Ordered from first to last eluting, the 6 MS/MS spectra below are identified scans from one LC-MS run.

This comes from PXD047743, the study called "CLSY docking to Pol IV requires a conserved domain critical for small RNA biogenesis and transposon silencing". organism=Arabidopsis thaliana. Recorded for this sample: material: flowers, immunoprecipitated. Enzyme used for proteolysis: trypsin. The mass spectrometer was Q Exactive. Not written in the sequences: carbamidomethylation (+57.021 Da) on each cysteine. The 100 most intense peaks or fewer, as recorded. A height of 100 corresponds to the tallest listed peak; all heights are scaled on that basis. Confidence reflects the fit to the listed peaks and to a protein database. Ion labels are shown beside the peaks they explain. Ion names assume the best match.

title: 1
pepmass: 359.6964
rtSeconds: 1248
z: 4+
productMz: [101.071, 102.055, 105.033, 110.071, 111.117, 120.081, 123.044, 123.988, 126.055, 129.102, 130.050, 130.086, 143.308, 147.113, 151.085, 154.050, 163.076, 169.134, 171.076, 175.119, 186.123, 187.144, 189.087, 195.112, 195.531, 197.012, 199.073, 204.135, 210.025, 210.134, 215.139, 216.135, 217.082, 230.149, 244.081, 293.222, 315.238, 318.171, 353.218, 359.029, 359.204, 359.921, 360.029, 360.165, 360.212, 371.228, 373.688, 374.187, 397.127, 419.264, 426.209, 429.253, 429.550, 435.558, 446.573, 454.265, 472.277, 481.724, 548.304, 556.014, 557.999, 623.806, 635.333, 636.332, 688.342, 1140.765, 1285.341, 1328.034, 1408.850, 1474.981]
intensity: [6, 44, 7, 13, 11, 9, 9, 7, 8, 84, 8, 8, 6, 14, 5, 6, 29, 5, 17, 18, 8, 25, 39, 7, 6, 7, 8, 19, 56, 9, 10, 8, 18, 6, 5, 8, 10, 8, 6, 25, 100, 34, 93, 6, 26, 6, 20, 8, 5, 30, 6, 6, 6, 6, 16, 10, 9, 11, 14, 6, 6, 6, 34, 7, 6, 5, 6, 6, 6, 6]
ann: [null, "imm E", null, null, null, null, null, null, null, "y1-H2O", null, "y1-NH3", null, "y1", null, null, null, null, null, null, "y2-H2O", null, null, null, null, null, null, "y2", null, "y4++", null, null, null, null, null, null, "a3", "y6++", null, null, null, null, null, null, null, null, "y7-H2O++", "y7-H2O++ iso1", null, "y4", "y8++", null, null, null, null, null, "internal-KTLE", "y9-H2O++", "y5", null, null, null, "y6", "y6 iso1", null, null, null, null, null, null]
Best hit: IKTLESESESKGK, 0.98
PTMs: none | Precursor error: -0.1 ppm | Neutral mass: 1434.756 Da

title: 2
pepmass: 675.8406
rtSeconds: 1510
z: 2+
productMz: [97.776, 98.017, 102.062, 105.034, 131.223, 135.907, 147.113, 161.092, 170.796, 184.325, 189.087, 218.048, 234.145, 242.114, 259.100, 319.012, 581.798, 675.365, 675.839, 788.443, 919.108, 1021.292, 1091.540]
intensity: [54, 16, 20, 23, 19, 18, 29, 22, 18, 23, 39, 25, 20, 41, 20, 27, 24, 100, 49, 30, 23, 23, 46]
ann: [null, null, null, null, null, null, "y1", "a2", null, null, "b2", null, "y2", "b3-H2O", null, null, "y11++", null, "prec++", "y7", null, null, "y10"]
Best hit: STASESLPSKESK, 0.90
PTMs: none | Precursor error: -0.6 ppm | Neutral mass: 1349.667 Da

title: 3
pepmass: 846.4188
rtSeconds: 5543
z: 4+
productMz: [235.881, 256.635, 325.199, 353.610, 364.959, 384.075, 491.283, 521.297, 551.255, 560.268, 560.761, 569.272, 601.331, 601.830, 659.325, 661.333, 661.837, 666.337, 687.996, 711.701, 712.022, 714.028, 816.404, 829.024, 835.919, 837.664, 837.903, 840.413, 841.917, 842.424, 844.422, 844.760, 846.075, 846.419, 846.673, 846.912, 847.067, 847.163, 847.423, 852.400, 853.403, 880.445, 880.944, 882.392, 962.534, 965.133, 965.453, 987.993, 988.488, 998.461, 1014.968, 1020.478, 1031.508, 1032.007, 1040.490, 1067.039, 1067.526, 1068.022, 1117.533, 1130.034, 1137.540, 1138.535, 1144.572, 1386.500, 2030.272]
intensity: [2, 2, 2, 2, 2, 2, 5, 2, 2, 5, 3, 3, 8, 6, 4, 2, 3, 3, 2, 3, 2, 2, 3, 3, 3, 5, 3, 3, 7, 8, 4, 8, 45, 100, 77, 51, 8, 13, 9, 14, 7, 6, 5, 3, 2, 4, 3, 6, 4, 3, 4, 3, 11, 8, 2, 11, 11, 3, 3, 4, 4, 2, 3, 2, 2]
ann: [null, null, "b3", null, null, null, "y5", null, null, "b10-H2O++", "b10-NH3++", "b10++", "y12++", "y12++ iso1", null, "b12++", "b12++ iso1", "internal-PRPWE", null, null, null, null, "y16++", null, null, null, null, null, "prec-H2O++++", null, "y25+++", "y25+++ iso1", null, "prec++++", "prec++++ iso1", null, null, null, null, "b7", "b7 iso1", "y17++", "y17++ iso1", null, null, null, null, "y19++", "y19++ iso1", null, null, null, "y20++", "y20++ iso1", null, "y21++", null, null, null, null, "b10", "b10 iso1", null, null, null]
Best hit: APRPWEDPSTLASSQKEDADSARLPADTSGVK, 0.90
PTMs: none | Precursor error: +0.7 ppm | Species: Arabidopsis thaliana | Neutral mass: 3381.646 Da

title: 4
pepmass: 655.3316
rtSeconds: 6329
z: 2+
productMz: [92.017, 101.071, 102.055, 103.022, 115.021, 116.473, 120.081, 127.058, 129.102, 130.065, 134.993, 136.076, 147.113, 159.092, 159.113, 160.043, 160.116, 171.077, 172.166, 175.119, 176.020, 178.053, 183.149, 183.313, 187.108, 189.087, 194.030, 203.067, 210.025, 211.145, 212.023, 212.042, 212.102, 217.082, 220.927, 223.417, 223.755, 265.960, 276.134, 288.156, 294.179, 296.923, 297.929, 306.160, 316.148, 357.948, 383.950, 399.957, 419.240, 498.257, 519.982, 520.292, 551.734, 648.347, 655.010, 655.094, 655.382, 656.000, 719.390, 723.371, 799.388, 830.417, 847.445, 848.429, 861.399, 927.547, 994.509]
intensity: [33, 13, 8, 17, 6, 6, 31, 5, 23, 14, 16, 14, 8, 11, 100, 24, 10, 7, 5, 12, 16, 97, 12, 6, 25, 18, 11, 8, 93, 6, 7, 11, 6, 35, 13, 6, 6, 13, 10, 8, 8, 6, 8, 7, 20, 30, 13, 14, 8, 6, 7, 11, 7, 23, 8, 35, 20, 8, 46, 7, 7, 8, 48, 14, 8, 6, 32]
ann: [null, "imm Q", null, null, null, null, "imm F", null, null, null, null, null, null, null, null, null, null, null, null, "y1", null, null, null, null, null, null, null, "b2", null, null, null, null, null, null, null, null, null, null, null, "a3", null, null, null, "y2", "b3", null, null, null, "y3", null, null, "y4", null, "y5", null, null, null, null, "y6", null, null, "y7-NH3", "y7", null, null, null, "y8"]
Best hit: SDIFQAQTLMR, 0.99
PTMs: none | Precursor error: -0.7 ppm | Neutral mass: 1308.649 Da

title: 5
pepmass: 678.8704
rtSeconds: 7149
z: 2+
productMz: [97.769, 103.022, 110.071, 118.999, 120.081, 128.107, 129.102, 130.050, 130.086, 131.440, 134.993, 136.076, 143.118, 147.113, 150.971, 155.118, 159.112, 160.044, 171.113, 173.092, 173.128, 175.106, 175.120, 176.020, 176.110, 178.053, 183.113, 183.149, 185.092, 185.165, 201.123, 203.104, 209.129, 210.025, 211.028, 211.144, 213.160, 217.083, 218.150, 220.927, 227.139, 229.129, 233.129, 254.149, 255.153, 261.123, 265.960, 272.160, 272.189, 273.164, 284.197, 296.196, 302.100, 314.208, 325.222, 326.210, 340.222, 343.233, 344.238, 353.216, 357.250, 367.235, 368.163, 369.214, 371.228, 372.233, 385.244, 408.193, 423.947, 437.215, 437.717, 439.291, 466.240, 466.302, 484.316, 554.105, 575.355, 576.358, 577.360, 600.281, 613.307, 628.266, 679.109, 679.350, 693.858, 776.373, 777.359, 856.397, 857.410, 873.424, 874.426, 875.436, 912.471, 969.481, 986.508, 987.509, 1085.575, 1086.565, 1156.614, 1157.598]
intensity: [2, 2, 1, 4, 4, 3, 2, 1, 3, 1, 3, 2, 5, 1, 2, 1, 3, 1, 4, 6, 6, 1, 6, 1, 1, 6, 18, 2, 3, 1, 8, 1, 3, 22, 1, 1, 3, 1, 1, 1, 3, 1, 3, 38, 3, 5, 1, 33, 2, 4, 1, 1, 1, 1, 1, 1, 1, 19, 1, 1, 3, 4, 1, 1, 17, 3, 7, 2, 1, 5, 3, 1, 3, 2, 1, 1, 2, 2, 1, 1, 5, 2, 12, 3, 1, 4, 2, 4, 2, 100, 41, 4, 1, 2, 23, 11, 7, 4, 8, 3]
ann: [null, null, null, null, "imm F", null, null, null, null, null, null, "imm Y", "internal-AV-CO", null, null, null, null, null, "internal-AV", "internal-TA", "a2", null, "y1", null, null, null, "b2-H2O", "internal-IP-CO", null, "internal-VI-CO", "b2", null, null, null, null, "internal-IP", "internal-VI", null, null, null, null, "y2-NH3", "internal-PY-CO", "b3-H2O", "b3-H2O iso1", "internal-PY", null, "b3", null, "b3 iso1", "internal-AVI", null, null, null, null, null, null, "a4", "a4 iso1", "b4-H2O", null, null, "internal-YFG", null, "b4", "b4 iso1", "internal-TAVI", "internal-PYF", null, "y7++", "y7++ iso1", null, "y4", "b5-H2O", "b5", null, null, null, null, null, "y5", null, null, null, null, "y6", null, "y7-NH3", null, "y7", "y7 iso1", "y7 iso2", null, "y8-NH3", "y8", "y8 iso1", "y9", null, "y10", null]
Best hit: VTAVIPYFGYAR, 0.99
PTMs: none | Precursor error: +1.8 ppm | Neutral mass: 1355.726 Da

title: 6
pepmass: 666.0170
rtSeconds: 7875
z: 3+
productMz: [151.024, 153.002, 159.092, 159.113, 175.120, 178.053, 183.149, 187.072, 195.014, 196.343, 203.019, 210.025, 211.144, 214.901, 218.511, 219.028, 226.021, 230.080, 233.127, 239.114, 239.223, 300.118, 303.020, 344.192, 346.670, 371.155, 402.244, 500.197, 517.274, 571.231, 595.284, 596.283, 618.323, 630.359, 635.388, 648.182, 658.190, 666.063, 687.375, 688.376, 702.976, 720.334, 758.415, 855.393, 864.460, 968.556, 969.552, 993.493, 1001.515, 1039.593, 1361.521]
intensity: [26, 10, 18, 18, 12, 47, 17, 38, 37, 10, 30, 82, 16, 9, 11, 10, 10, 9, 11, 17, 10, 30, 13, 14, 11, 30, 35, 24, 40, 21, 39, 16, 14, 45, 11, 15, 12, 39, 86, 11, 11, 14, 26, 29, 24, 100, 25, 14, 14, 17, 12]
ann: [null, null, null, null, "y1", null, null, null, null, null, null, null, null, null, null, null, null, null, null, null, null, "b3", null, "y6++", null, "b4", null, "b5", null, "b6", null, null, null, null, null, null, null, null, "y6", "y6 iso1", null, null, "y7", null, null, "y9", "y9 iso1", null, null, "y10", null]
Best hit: [Acetyl]-AGEAEALATTAPLAPVTSQR, 0.90
PTMs: acetylation on the N-terminus | Precursor error: +0.9 ppm | Species: Arabidopsis thaliana | Neutral mass: 1995.029 Da